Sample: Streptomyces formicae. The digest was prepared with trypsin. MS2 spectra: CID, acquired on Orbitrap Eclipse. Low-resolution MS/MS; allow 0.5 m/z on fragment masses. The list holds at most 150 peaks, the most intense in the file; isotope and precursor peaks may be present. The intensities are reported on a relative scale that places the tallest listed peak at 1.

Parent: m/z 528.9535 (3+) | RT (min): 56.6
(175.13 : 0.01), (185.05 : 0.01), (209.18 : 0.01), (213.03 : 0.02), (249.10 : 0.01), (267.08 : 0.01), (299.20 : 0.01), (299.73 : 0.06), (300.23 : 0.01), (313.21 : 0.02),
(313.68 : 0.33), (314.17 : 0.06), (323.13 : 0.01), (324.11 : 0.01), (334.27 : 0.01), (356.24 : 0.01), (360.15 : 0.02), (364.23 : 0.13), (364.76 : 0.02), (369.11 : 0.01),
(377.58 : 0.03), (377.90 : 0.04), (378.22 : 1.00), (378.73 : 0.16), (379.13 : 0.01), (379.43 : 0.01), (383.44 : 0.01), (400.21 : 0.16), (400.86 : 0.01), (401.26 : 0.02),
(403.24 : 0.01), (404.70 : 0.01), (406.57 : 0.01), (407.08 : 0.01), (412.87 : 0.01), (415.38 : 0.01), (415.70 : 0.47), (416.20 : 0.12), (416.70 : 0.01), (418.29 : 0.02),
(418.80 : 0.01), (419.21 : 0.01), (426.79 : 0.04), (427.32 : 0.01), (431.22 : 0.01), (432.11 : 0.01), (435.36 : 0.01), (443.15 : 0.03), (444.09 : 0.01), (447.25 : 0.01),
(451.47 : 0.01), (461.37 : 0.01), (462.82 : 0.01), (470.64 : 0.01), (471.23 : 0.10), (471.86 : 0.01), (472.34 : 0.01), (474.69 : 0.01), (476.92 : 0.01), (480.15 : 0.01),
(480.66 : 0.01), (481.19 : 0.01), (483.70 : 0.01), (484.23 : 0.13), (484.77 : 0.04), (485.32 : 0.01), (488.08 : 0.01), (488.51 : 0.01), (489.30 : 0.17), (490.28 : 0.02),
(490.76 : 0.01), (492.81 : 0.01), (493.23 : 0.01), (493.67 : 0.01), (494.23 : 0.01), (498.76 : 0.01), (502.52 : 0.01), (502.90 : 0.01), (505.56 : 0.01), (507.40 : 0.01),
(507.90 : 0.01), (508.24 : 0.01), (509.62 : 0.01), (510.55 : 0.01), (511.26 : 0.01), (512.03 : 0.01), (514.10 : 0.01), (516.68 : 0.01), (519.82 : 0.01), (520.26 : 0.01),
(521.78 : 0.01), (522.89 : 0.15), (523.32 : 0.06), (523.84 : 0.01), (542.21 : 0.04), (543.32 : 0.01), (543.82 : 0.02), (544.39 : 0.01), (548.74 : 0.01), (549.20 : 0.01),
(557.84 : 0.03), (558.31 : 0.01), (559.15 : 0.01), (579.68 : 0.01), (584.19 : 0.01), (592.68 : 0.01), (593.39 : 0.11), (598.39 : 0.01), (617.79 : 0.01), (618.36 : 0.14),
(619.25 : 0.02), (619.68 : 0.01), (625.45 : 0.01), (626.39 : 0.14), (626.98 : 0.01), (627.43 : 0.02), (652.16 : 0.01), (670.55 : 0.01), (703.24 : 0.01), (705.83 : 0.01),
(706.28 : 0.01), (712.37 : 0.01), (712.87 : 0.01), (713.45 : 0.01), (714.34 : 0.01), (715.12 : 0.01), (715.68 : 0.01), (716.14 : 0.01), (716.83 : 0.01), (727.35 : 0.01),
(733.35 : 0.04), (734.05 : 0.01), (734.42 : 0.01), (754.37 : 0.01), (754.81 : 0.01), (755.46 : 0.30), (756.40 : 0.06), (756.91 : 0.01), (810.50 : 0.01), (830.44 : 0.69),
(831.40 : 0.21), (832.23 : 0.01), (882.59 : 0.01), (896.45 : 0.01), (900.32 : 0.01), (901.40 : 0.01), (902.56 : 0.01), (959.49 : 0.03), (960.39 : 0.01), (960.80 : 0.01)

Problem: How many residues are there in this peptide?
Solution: Peptide length = 12 residues.

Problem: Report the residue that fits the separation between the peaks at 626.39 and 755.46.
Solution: The gap amounts to 129.07; the matching residue is glutamate (E) at residue mass 129.04.

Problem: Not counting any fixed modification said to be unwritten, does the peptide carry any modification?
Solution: Yes: a TMTpro tag on the N-terminus.

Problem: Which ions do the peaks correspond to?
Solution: 400.21 is y_4 | 471.23 is y_5 | 618.36 is y_6 | 733.35 is y_7 | 830.44 is y_8 | 415.70 is y_8^2 | 959.49 is y_9 | 418.29 is b_1 | 489.30 is b_2 | 626.39 is b_3 | 313.68 is b_3^2 | 755.46 is b_4 | 378.22 is b_4^2 | 426.79 is b_5^2 | 484.23 is b_6^2 | 557.84 is b_7^2 | 593.39 is b_8^2 | 522.89 is p-H2O^3 | 490.28 is b_2+i | 619.25 is y_6+i | 756.40 is b_4+i | 831.40 is y_8+i | 960.39 is y_9+i

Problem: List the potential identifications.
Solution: [TMTpro]-LAHEPDFAPGAR [very strong, 99%]

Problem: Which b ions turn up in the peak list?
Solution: b1, b2, b3, b4, b5, b6, b7 and b8.

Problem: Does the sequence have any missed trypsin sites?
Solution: No, none.

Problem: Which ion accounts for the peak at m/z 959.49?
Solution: m/z 959.49: y_9, the last 9 residues (EPDFAPGAR), charge 1+.

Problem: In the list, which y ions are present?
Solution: y4, y5, y6, y7, y8 and y9.